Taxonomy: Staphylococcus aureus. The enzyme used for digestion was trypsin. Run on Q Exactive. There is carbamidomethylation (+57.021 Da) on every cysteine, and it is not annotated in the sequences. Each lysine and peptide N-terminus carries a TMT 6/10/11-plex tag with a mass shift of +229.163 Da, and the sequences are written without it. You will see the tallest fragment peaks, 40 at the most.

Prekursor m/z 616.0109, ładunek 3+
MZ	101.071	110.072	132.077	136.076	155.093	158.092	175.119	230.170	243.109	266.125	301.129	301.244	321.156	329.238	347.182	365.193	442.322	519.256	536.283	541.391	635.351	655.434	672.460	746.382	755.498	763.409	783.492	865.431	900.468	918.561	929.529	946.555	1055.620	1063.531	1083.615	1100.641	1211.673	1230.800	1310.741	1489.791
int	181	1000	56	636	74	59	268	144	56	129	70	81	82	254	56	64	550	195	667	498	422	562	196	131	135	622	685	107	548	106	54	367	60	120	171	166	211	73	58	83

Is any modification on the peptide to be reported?
None to report.

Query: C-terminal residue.
R, arginine.

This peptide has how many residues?
13 residues.

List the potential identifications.
VIVNQYHQVPTYR - 0.99

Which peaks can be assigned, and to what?
immonium Q = 101.071 | immonium H = 110.072 | immonium Y = 136.076 | y1-NH3 = 158.092 | y1 = 175.119 | intact tag = 230.170 | internal NQ = 243.109 | internal HQ = 266.125 | internal YH = 301.129 | a1 = 301.244 | y2-NH3 = 321.156 | b1 = 329.238 | internal HQV = 365.193 | b2 = 442.322 | y4-NH3 = 519.256 | y4 = 536.283 | b3 = 541.391 | y5 = 635.351 | b4 = 655.434 | y6-NH3 = 746.382 | a5 = 755.498 | y6 = 763.409 | b5 = 783.492 | y7 = 900.468 | a6 = 918.561 | b6-NH3 = 929.529 | b6 = 946.555 | a7 = 1055.620 | y8 = 1063.531 | b7 = 1083.615 | b8 = 1211.673 | b9 = 1310.741

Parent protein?
Type II NADH:quinone oxidoreductase (yjlD, A0AB72YRR8), residues 251 to 263; the same sequence is also encoded elsewhere (other genes: 3).

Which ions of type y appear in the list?
y1, y4, y5, y6, y7 and y8.